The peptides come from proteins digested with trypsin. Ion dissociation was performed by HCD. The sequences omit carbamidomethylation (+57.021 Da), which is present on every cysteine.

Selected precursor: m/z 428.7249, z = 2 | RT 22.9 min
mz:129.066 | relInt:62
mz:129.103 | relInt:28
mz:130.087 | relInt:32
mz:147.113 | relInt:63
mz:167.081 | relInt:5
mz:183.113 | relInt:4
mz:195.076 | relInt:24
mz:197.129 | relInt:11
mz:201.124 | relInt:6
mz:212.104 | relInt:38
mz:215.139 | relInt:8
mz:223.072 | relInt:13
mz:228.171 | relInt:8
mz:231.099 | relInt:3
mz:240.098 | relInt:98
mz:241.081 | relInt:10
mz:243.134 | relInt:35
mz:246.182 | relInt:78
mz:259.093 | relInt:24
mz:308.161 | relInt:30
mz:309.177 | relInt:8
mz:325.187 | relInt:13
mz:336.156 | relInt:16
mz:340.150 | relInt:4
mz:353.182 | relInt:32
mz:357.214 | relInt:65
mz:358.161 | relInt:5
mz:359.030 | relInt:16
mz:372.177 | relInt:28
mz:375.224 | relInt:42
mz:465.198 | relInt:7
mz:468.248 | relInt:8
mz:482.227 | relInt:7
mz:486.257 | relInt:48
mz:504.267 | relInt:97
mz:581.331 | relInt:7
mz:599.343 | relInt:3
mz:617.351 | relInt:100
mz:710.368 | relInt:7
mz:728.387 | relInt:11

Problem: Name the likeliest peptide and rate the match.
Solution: (-17.03)-QQLEEVK, probability 0.99

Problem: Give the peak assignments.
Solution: 129.103 (y1-H2O), 130.087 (y1-NH3), 147.113 (y1), 212.104 (a2), 215.139 (LE-CO internal), 223.072 (b2-NH3), 228.171 (y2-H2O), 231.099 (EE-CO internal), 240.098 (b2), 241.081 (EE-H2O internal), 243.134 (LE internal), 246.182 (y2), 259.093 (EE internal), 309.177 (y5 2+), 325.187 (a3), 336.156 (b3-NH3), 340.150 (EEV-H2O internal), 353.182 (b3), 357.214 (y3-H2O), 358.161 (EEV internal), 372.177 (LEE internal), 375.224 (y3), 465.198 (b4-NH3), 482.227 (b4), 486.257 (y4-H2O), 504.267 (y4), 599.343 (y5-H2O), 617.351 (y5), 728.387 (y6-NH3)

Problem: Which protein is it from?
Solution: RUN and FYVE domain-containing protein 1 (RUFY1, Q96T51), residues 454 to 460; number of other genes with the same peptide: 1.